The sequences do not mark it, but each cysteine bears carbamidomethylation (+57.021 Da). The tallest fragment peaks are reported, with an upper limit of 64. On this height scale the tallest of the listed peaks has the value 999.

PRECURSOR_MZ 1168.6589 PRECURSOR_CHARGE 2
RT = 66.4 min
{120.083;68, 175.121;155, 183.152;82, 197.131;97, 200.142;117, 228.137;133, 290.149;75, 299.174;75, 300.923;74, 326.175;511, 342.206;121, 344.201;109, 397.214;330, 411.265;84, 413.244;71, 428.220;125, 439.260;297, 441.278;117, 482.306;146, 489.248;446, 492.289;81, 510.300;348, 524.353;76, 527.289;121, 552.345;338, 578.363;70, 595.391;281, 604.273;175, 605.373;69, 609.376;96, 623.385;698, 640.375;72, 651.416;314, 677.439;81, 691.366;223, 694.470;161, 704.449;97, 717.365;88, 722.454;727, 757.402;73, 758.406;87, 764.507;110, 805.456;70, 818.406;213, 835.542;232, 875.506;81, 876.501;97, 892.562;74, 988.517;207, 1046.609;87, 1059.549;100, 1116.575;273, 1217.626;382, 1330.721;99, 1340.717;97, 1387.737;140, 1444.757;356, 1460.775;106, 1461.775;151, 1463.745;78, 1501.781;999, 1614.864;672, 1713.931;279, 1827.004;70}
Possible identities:
1) APLDLLVIGGGITGAGITLDAQDR [99%]
Modified residues: none
Elemental formula: C102H174N28O34
Calculated mass: 2335.2747 Da
Mass error: +12.2 ppm
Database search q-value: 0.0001
Species: Carnobacterium maltaromaticum
Observed mass: 2335.303 Da
Stretches of unproven order: A1-D4, G16-I17, A21-Q22
Labelled peaks:
{120.083;68 n/a, 175.121;155 y_1, 183.152;82 n/a, 197.131;97 n/a, 200.142;117 n/a, 228.137;133 int IGG, 290.149;75 y_2, 299.174;75 int GAGI, 300.923;74 n/a, 326.175;511 int PLD, 342.206;121 int LDL, 344.201;109 n/a, 397.214;330 b_4, 411.265;84 n/a, 413.244;71 n/a, 428.220;125 int LDAQ, 439.260;297 int PLDL, 441.278;117 int DLLV, 482.306;146 a_5, 489.248;446 y_4, 492.289;81 b_5-H2O, 510.300;348 b_5, 524.353;76 n/a, 527.289;121 n/a, 552.345;338 int PLDLL, 578.363;70 n/a, 595.391;281 a_6, 604.273;175 y_5, 605.373;69 b_6-H2O, 609.376;96 n/a, 623.385;698 b_6, 640.375;72 n/a, 651.416;314 int PLDLLV, 677.439;81 n/a, 691.366;223 n/a, 694.470;161 n/a, 704.449;97 b_7-H2O, 717.365;88 y_6, 722.454;727 b_7, 757.402;73 n/a, 758.406;87 n/a, 764.507;110 n/a, 805.456;70 n/a, 818.406;213 y_7, 835.542;232 b_8, 875.506;81 n/a, 876.501;97 n/a, 892.562;74 b_9, 988.517;207 y_9, 1046.609;87 n/a, 1059.549;100 y_10, 1116.575;273 y_11, 1217.626;382 y_12, 1330.721;99 y_13, 1340.717;97 n/a, 1387.737;140 y_14, 1444.757;356 y_15, 1460.775;106 n/a, 1461.775;151 n/a, 1463.745;78 n/a, 1501.781;999 y_16, 1614.864;672 y_17, 1713.931;279 y_18, 1827.004;70 y_19}

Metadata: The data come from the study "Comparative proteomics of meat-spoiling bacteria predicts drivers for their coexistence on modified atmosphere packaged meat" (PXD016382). The sample: material: bacterial cells; medium: meat simulation medium; time: exponential growth phase. Enzyme: trypsin. The measurements used Q Exactive HF-X as the mass spectrometer and HCD for fragmentation.